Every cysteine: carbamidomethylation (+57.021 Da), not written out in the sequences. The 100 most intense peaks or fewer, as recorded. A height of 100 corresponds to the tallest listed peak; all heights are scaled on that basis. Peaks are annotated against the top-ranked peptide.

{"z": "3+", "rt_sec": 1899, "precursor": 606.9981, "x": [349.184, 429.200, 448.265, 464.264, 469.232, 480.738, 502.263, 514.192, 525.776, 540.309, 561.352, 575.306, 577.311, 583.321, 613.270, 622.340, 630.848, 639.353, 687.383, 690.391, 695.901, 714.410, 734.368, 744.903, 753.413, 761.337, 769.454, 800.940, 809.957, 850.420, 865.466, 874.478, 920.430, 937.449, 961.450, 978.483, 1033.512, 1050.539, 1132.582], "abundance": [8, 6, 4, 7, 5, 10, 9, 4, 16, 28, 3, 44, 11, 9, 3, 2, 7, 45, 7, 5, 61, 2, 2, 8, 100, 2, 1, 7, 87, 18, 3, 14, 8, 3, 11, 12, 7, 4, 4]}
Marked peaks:
ion	m/z
y4	622.340
y7	937.449
y7^2+	469.232
y8	1050.539
y8^2+	525.776
y9^2+	575.306
y10^2+	639.353
y11^2+	695.901
y12^2+	753.413
y13^2+	809.957
y13^3+	540.309
y14^2+	874.478
y14^3+	583.321
b4	429.200
b7	769.454
y5-NH3	734.368
y7-NH3	920.430
y8-NH3	1033.512
y9-NH3	1132.582
y10-NH3^2+	630.848
y11-NH3^2+	687.383
y12-NH3^2+	744.903
y13-H2O^2+	800.940
y14-H2O^2+	865.466
Peptide matches:
1. AEIDLKVIGEEYQRR | 99%
Modified residues: none; Formula: C79H131N23O26; Theoretical neutral mass: 1817.9636 Da; Precursor error: +4.9 ppm; Intensity explained: 82%; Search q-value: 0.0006; Residues whose order the peaks leave open: G9-E11, Y12-R15
Apparently also in the isolation window: SFQCELVMAK (2+), giving y4 448.265, y6 690.391, y7 850.420, y8 978.483

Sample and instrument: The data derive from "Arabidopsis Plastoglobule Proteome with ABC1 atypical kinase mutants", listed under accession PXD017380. Source organism: Arabidopsis thaliana. Sample details: strain: Col-0; time: 2.5 weeks growth; medium: soil, 16 hour photoperiod. Digestion protease: trypsin. Source instrument: Q Exactive.